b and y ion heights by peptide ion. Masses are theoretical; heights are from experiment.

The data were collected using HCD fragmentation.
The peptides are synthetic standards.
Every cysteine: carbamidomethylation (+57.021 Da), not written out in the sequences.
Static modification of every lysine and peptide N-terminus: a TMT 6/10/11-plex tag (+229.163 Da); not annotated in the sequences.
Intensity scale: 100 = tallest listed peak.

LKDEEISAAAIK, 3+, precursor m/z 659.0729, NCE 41
(343.2543, 12) b1
(350.7597, 5) b2 2+
(376.2757, 76) y1
(408.2732, 83) b3 2+
(472.7945, 39) b4 2+
(489.3598, 39) y2
(537.3158, 100) b5 2+
(560.3969, 38) y3
(593.8578, 31) b6 2+
(631.4340, 30) y4
(637.3738, 49) b7 2+
(672.8924, 32) b8 2+
(700.5121, 3) b2
(702.4711, 17) y5
(708.4109, 24) b9 2+
(743.9295, 9) b10 2+
(789.5032, 28) y6
(815.5391, 11) b3
(816.9822, 3) y11 2+
(902.5872, 7) y7
(944.5817, 6) b4
(1031.6299, 4) y8
(1073.6243, 14) b5
(1160.6724, 5) y9
(1186.7084, 5) b6
(1273.7404, 3) b7
(1275.6993, 1) y10
(1344.7775, 3) b8
(1415.8146, 5) b9
(1486.8517, 2) b10

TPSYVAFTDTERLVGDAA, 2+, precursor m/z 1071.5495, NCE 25
(331.2179, 45) b1
(515.3027, 1) b3
(678.3660, 5) b4
(701.3940, 5) y7
(777.4344, 8) b5
(799.4066, 4) b12 2+
(848.4716, 5) b6
(855.9487, 2) b13 2+
(905.4828, 9) b14 2+
(906.4442, 8) y17 2+
(931.4843, 18) y9
(933.9936, 2) b15 2+
(991.5071, 100) b16 2+
(995.5400, 5) b7
(1027.0256, 10) b17 2+
(1046.5112, 2) y10
(1096.5876, 1) b8
(1147.5590, 3) y11
(1211.6146, 13) b9
(1294.6273, 3) y12
(1365.6644, 6) y13
(1441.7048, 3) b11
(1464.7329, 2) y14
(1811.8810, 8) y17

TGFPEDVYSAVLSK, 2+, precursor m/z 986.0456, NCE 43
(331.2179, 43) b1
(376.2757, 57) y1
(388.2393, 100) b2
(463.3078, 59) y2
(535.3077, 85) b3
(576.3918, 40) y3
(632.3605, 2) b4
(675.4603, 19) y4
(746.4974, 11) y5
(761.4031, 14) b5
(833.5294, 13) y6
(876.4301, 77) b6
(975.4985, 15) b7
(996.5927, 7) y7
(1095.6611, 3) y8
(1138.5618, 7) b8
(1225.5939, 7) b9
(1296.6310, 4) b10
(1395.6993, 3) b11
(1436.7834, 3) y11

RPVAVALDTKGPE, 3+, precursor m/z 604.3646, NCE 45
(148.0604, 4) y1
(193.6393, 7) b1 2+
(245.1132, 98) y2
(291.6999, 15) b3 2+
(302.1347, 26) y3
(327.2184, 71) b4 2+
(376.7527, 80) b5 2+
(386.2713, 63) b1
(412.2712, 100) b6 2+
(468.8132, 25) b7 2+
(526.3267, 93) b8 2+
(576.8505, 9) b9 2+
(582.3925, 12) b3
(653.4296, 47) b4
(659.3926, 45) y4
(752.4980, 37) b5
(755.4795, 7) b10 2+
(760.4402, 52) y5
(783.9902, 8) b11 2+
(823.5352, 43) b6
(875.4672, 37) y6
(936.6192, 7) b7
(988.5513, 9) y7
(1051.6461, 36) b8
(1059.5884, 8) y8
(1152.6938, 7) b9

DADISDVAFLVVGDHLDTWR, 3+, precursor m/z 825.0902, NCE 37
(175.1190, 8) y1
(345.1971, 4) b1
(361.1983, 5) y2
(414.2116, 7) y6 2+
(416.2343, 2) b2
(462.2459, 31) y3
(471.7250, 2) y7 2+
(500.2358, 8) y8 2+
(531.2612, 34) b3
(549.7700, 12) y9 2+
(577.2729, 10) y4
(599.3042, 4) y10 2+
(644.3453, 16) b4
(655.8462, 2) y11 2+
(690.3569, 9) y5
(731.3773, 6) b5
(827.4158, 42) y6
(846.4042, 100) b6
(892.4568, 1) b15 2+
(942.4428, 6) y7
(945.4727, 21) b7
(999.4643, 31) y8
(1006.5123, 1) b17 2+
(1016.5098, 53) b8
(1098.5327, 29) y9
(1163.5781, 16) b9
(1197.6011, 17) y10
(1276.6622, 3) b10
(1310.6852, 7) y11
(1375.7307, 1) b11
(1457.7535, 3) y12

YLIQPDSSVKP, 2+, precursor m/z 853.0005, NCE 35
(393.2336, 77) b1
(473.3285, 49) y2
(506.3176, 100) b2
(572.3969, 9) y3
(619.4017, 83) b3
(659.4290, 8) y4
(746.4610, 40) y5
(747.4603, 98) b4
(795.4688, 70) b10 2+
(861.4879, 9) y6
(958.5406, 77) y7
(959.5400, 41) b6
(1046.5720, 3) b7
(1086.5992, 17) y8
(1133.6040, 7) b8
(1199.6833, 12) y9
(1232.6724, 8) b9
(1312.7673, 7) y10

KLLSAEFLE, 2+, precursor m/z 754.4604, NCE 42
(148.0604, 6) y1
(261.1445, 6) y2
(450.8178, 49) b4 2+
(486.3363, 39) b5 2+
(550.8576, 100) b6 2+
(587.4281, 18) b1
(624.3918, 14) b7 2+
(700.5121, 11) b2
(813.5963, 9) b3
(900.6282, 10) b4
(971.6653, 9) b5
(1100.7080, 16) b6
(1247.7764, 2) b7

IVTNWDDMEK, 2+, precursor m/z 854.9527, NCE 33
(343.2543, 100) b1
(376.2757, 71) y1
(442.3227, 71) b2
(505.3183, 21) y2
(543.3704, 29) b3
(636.3588, 71) y3
(657.4133, 29) b4
(751.3857, 43) y4
(843.4926, 14) b5
(866.4127, 29) y5
(958.5195, 36) b6
(1052.4921, 21) y6
(1073.5465, 43) b7
(1166.5349, 21) y7
(1204.5870, 7) b8
(1267.5826, 43) y8
(1333.6295, 14) b9
(1366.6510, 36) y9